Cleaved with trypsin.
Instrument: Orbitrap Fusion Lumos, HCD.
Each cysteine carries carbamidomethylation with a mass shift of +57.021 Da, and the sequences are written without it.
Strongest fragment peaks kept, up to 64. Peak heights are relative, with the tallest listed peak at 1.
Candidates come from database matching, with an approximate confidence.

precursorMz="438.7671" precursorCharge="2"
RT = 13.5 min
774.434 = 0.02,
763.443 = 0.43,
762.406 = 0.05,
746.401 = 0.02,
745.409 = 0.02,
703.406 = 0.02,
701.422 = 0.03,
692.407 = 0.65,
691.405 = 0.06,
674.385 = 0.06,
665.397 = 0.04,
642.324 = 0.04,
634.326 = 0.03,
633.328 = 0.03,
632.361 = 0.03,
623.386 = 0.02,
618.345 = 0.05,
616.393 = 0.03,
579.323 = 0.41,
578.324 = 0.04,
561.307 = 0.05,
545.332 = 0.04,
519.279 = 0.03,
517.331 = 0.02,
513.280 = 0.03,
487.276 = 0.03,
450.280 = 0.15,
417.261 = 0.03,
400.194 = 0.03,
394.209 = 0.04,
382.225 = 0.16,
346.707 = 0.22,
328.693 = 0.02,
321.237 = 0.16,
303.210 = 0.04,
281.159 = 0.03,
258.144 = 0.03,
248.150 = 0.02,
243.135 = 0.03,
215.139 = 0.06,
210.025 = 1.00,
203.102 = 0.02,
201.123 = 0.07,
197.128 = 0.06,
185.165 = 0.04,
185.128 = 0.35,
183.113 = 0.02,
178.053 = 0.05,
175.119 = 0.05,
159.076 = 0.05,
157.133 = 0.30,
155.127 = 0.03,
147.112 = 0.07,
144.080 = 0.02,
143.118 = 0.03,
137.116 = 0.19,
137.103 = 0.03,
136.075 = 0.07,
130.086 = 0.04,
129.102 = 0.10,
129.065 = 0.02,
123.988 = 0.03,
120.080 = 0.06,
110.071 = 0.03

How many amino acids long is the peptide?
Residue count: 7.

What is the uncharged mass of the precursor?
With 1.00728 as the proton mass, (m/z − 1.00728) × 2 = 875.520 Da.

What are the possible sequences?
- LALEK(+8.01)ER(+10.01) [highly likely, 95%]

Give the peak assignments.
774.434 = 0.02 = unassigned,
763.443 = 0.43 = y6,
762.406 = 0.05 = unassigned,
746.401 = 0.02 = unassigned,
745.409 = 0.02 = unassigned,
703.406 = 0.02 = unassigned,
701.422 = 0.03 = unassigned,
692.407 = 0.65 = b6,
691.405 = 0.06 = unassigned,
674.385 = 0.06 = unassigned,
665.397 = 0.04 = unassigned,
642.324 = 0.04 = unassigned,
634.326 = 0.03 = unassigned,
633.328 = 0.03 = unassigned,
632.361 = 0.03 = unassigned,
623.386 = 0.02 = unassigned,
618.345 = 0.05 = unassigned,
616.393 = 0.03 = unassigned,
579.323 = 0.41 = y4,
578.324 = 0.04 = unassigned,
561.307 = 0.05 = y4-18,
545.332 = 0.04 = unassigned,
519.279 = 0.03 = unassigned,
517.331 = 0.02 = unassigned,
513.280 = 0.03 = unassigned,
487.276 = 0.03 = unassigned,
450.280 = 0.15 = y3,
417.261 = 0.03 = unassigned,
400.194 = 0.03 = unassigned,
394.209 = 0.04 = unassigned,
382.225 = 0.16 = y6^2,
346.707 = 0.22 = b6^2,
328.693 = 0.02 = unassigned,
321.237 = 0.16 = unassigned,
303.210 = 0.04 = unassigned,
281.159 = 0.03 = y4-18^2,
258.144 = 0.03 = unassigned,
248.150 = 0.02 = unassigned,
243.135 = 0.03 = int LE,
215.139 = 0.06 = int LE-28,
210.025 = 1.00 = unassigned,
203.102 = 0.02 = unassigned,
201.123 = 0.07 = unassigned,
197.128 = 0.06 = unassigned,
185.165 = 0.04 = unassigned,
185.128 = 0.35 = b2,
183.113 = 0.02 = unassigned,
178.053 = 0.05 = unassigned,
175.119 = 0.05 = unassigned,
159.076 = 0.05 = unassigned,
157.133 = 0.30 = a2,
155.127 = 0.03 = unassigned,
147.112 = 0.07 = unassigned,
144.080 = 0.02 = unassigned,
143.118 = 0.03 = unassigned,
137.116 = 0.19 = unassigned,
137.103 = 0.03 = unassigned,
136.075 = 0.07 = unassigned,
130.086 = 0.04 = unassigned,
129.102 = 0.10 = unassigned,
129.065 = 0.02 = unassigned,
123.988 = 0.03 = unassigned,
120.080 = 0.06 = unassigned,
110.071 = 0.03 = unassigned

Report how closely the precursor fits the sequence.
Expected m/z 438.7670; deviation +0.1 ppm.